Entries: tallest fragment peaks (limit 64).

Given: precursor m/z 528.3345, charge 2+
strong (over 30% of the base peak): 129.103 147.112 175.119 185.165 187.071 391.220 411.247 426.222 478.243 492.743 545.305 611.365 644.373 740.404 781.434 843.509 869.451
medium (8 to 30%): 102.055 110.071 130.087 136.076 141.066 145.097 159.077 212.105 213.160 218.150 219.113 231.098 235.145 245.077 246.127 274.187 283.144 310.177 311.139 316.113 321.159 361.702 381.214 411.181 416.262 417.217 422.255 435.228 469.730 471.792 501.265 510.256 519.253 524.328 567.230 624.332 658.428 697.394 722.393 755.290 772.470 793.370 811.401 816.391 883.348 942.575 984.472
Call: IVANGVNKLK
P(correct): 99%
PTMs: none; Monoisotopic mass: 1054.6499 Da; Mass error: +4.3 ppm; Explained intensity: 21%; Bond coverage: 5 of 9; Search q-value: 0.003; Protein match: FeS assembly ATPase SufC (Celly_1514, F0R9K6); Protein positions: 183-192; Organism: Cellulophaga lytica; Observed mass: 1054.654 Da; Order not fixed by the main ion series: G5-L9
Fragment assignments: y8 at 843.509; a2 at 185.165; y1-H2O at 129.103; y1 at 147.112; b2 at 213.160; y7 at 772.470; y9^2 at 471.792; y8^2 at 422.255; y1-NH3 at 130.087; y6 at 658.428; y9 at 942.575; b4-NH3 at 381.214
Another precursor seems to contribute: ADEESLHVR, charge 2, m/z 528.26; its peaks: y1 at 175.119; b2 at 187.071; y2 at 274.187; b3 at 316.113; y3 at 411.247; y4 at 524.328; y5 at 611.365; y6 at 740.404; y7 at 869.451; y8 at 984.472

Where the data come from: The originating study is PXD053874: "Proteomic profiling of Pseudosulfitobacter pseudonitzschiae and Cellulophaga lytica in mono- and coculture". Organisms in this study: Cellulophaga lytica and Pseudosulfitobacter pseudonitzschiae. The sample: material: cells from agar colonies; medium: RMAR agar (1.2% agar). Digestion of the proteins employed trypsin. The instrument was Orbitrap Exploris 480, and the fragmentation method was HCD.